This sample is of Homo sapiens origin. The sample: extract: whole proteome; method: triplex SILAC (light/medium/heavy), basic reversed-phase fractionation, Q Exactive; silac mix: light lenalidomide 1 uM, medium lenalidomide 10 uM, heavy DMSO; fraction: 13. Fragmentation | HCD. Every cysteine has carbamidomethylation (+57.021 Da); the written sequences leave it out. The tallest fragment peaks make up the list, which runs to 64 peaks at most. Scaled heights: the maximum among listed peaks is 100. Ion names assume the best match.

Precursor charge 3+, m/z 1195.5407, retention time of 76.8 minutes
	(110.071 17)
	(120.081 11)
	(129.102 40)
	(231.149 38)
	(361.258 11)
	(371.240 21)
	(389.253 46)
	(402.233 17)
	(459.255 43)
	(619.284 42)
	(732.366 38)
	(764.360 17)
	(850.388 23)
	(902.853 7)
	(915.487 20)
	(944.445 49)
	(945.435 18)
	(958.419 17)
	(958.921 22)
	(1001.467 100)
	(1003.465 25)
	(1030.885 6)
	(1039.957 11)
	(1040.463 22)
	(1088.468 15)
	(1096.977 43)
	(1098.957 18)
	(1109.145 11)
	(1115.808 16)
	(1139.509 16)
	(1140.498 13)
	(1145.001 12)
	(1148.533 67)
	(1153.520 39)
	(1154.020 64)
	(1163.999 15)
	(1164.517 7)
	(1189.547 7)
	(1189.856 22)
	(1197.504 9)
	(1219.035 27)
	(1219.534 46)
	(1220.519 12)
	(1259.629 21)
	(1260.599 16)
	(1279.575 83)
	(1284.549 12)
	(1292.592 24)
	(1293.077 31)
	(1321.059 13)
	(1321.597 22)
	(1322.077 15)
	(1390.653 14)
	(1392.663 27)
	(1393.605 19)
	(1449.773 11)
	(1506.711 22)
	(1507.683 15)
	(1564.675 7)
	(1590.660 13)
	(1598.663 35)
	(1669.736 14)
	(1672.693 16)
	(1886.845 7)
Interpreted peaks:
1001.467	y10
1279.575	y12
1148.533	y11
1154.020	b20^2 isotope
944.445	y9
389.253	b3
1219.534	b21^2 isotope
1096.977	b19^2
459.255	y5
619.284	y6
129.102	y1-H2O
1153.520	b20^2
732.366	y7
1598.663	y29^2
1219.035	b21^2
1392.663	y13
850.388	b15^2
1189.856	prec-NH3^3
958.921	b17^2 isotope
1040.463	b18^2 isotope
1506.711	y14
371.240	b3-H2O
1259.629	b11
915.487	b8
402.233	y4
110.071	immonium H
764.360	b13^2
958.419	b17^2
1088.468	b19-NH3^2
1390.653	b12
1145.001	b20-NH3^2
120.081	immonium F
361.258	a3
1039.957	b18^2
Rank 1: KLFPNSLDQTDMHGDSEYNIMFGPDICGPGTK
Probability: 99%
Calculated mass: 3583.6058 Da; Bond coverage: 17 of 31; From protein: Calreticulin (CALR, P27797); Protein positions: 111-142; Precursor neutral mass: 3583.600 Da